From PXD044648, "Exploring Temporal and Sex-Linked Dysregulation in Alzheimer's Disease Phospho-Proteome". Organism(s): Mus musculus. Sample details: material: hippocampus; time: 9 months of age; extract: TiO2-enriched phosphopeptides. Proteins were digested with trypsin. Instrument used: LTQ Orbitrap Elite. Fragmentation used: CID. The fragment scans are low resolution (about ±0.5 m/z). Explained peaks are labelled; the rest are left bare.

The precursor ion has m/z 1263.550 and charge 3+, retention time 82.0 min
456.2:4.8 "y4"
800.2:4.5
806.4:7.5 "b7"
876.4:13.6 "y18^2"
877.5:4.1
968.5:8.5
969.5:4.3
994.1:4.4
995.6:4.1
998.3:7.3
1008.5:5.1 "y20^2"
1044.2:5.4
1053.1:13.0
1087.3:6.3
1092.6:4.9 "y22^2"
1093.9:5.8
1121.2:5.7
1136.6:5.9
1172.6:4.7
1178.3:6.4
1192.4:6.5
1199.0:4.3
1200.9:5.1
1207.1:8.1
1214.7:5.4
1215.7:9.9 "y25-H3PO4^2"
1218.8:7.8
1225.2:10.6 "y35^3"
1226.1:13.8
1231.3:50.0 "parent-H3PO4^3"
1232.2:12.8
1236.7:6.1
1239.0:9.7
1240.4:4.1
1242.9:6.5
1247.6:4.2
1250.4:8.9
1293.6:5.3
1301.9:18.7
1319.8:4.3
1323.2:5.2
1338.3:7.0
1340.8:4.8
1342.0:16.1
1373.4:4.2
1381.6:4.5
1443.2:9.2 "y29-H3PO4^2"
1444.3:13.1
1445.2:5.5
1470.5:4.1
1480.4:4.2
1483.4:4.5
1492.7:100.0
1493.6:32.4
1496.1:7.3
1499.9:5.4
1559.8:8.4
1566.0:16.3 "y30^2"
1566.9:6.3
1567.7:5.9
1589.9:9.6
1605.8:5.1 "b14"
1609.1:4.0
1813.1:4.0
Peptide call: DSLDDLFPNEDEQSPAPS[+79.9663]PGGGDVAAQHGGYEIPAR (moderate, 80%); else DSLDDLFPNEDEQS[+79.9663]PAPSPGGGDVAAQHGGYEIPAR (very weak, 10%)
Species: Mus musculus | Observed mass: 3787.628 Da